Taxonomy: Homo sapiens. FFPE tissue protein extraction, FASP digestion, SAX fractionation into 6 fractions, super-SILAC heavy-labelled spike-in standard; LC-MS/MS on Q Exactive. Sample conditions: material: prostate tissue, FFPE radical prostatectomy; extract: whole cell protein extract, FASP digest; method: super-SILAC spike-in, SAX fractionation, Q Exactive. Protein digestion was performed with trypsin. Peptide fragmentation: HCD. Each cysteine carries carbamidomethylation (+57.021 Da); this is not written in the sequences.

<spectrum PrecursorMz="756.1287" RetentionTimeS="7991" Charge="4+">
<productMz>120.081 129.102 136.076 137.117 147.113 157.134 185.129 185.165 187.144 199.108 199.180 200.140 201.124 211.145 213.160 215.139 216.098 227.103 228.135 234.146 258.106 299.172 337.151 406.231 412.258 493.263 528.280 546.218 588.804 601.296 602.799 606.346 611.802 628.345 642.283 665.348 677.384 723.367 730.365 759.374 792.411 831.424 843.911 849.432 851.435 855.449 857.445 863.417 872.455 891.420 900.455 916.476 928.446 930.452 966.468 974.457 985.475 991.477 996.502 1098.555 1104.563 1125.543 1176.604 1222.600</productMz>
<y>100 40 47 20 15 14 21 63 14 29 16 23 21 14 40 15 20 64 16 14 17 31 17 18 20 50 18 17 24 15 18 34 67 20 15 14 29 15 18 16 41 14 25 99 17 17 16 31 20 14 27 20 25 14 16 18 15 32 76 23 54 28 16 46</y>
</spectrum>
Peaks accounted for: y_1 = 147.113, y_2 = 234.146, y_4 = 406.231, y_5 = 493.263, y_6 = 606.346, y_7 = 677.384, y_8 = 792.411, y_9 = 849.432, y_10 = 996.502, y_11 = 1125.543, y_12 = 1222.600, y_12^2 = 611.802, b_2 = 213.160, b_8 = 759.374, b_9 = 872.455, b_17^2 = 843.911, b_18^2 = 900.455, y_1-H2O = 129.102, y_9-H2O = 831.424, y_12-H2O^2 = 602.799, a_2 = 185.165, internal AI-CO = 157.134, internal AI = 185.129, internal PE-CO = 199.108, internal AK = 200.140, internal IS = 201.124, internal LP = 211.145, internal SQ = 216.098, internal PE = 227.103, internal NL = 228.135, internal GEA = 258.106, internal PEFGD = 546.218, imm. F = 120.081
Potential peptides:
#1 VLGEAMTGISQNAKN[Deamidated]GNLPEFGDAISTASK, 70%
#2 VLGEAMTGISQN[Deamidated]AKNGNLPEFGDAISTASK, 15%
#3 VLGEAMTGISQNAKNGN[Deamidated]LPEFGDAISTASK, 10%
#4 VLGEAMTGISQ[Deamidated]NAKNGNLPEFGDAISTASK, 5%
Organism: Homo sapiens
Neutral mass: 3020.486 Da